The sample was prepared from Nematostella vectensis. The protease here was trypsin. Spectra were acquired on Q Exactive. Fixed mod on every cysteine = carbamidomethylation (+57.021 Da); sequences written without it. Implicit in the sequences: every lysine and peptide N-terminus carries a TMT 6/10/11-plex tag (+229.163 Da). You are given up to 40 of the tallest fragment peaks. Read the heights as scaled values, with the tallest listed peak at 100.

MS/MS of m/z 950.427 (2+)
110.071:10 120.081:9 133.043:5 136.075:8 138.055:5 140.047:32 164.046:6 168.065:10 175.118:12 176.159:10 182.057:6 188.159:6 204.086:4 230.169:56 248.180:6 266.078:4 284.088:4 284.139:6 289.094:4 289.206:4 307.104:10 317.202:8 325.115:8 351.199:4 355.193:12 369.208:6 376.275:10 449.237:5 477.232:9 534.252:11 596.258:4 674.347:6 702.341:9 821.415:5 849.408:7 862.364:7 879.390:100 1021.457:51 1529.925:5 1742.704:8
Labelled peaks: {"120.081": "immonium F", "133.043": "immonium C(cam)", "175.118": "y1", "230.169": "cleaved tag", "284.139": "int PW", "289.206": "a1", "317.202": "b1", "449.237": "a2", "477.232": "b2", "534.252": "b3", "596.258": "y5", "674.347": "a5", "702.341": "b5", "821.415": "a6", "849.408": "b6", "862.364": "y7-17", "879.390": "y7", "1021.457": "b8"}
Rank 1: SCGPAFGDPWFGCGR
Reliability: secure
Lower-ranked matches: n/a
Modifications: only the fixed ones
Monoisotopic mass: 1898.8395 Da
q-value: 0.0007
Species: Nematostella vectensis
Residues whose order the peaks leave open: P4-A5, G7-D8, P9-W10, F11-G14